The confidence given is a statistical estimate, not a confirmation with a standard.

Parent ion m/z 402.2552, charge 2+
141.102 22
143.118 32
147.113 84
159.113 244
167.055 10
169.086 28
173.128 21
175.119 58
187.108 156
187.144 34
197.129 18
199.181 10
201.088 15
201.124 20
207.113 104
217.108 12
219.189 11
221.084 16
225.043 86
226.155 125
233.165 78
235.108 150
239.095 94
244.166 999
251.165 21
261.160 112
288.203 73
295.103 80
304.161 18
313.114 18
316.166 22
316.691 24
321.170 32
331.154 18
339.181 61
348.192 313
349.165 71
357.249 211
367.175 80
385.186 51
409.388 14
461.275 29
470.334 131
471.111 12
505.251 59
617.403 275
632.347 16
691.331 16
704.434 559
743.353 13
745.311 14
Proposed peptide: VSFLLPK (confident)
Mods: none; Elemental formula: C40H66N8O9; Calculated monoisotopic mass: 802.4953 Da; Mass error: +0.7 ppm; Intensity explained: 75%; Taxon: Mus musculus; Neutral mass: 802.496 Da
Peak labels: 244.17 [y2], 704.43 [y6], 348.19 [int SFL], 617.40 [y5], 159.11 [a2], 357.25 [y3], 187.11 [b2], 235.11 [int SF], 470.33 [y4], 226.16 [y2-H2O], 261.16 [int FL], 207.11 [int SF-CO], 147.11 [y1], 233.17 [int FL-CO], 461.28 [int SFLL], 316.17 [b3-H2O]

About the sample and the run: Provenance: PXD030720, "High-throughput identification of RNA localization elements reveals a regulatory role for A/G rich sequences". The sample derives from Mus musculus. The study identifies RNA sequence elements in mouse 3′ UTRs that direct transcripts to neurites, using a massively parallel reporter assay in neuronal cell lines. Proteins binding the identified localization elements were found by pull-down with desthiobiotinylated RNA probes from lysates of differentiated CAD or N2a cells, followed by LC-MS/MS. Experimental condition: material: RNA pull-down eluate from differentiated neuronal cell lysate; extract: desthiobiotinylated RNA affinity purification. The proteins were cleaved with trypsin. Tandem mass spectra were obtained on Q Exactive HF. Fragments with a clear isotope pattern were recalculated as singly charged ions.